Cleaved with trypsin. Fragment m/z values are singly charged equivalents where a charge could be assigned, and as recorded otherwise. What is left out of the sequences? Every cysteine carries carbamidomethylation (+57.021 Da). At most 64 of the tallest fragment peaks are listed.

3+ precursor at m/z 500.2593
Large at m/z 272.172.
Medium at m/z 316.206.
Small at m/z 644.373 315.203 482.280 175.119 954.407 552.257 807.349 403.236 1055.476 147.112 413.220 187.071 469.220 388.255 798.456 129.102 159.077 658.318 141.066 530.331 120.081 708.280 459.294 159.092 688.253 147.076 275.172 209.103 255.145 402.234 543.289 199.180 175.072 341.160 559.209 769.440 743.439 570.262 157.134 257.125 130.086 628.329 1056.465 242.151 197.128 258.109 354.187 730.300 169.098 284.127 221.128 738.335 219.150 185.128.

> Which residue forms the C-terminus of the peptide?
The residue is lysine (K).

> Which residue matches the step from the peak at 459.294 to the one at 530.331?
Delta = 71.037; match: alanine (A) (residue mass 71.037).

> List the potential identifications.
ADPGWQTVNAALQK
Confidence: very high

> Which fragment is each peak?
y1 at 147.112; y2 at 275.172; y3 at 388.255; y4 at 459.294; y5 at 530.331; y6 at 644.373; y7 at 743.439; b2 at 187.071; b3 at 284.127; y1-H2O at 129.102; y1-NH3 at 130.086; a2 at 159.077; W immonium at 159.092

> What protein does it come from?
Protein PTCD3 homolog, mitochondrial-like (LOC113508484, A0A7E5X4M0, Trichoplusia ni), residues 581 to 594.

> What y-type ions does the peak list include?
y1, y2, y3, y4, y5, y6 and y7.